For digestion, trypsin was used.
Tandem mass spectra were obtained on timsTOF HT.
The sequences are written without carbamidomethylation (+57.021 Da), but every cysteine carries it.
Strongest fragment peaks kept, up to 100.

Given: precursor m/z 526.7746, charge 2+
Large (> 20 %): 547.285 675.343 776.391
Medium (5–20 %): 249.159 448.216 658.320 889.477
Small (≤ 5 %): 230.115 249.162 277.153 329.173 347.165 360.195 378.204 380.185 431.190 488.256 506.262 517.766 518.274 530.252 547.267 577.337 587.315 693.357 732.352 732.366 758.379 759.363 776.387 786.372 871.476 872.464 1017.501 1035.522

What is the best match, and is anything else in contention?
1. YITQVTGDR (confidence 0.99)

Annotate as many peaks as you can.
347.165 = y3, 448.216 = y4, 547.285 = y5, 675.343 = y6, 776.391 = y7, 889.477 = y8, 277.153 = b2, 378.204 = b3, 506.262 = b4, 431.190 = y4-NH3, 530.252 = y5-NH3, 658.320 = y6-NH3, 329.173 = y6-H2O²⁺, 758.379 = y7-H2O, 759.363 = y7-NH3, 380.185 = y7-NH3²⁺, 360.195 = b3-H2O, 488.256 = b4-H2O, 587.315 = b5-H2O, 249.159 = a2, 517.766 = prec-H2O²⁺, 230.115 = internal TQ

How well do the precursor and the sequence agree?
A theoretical m/z of 526.7722 puts the error at +4.6 ppm.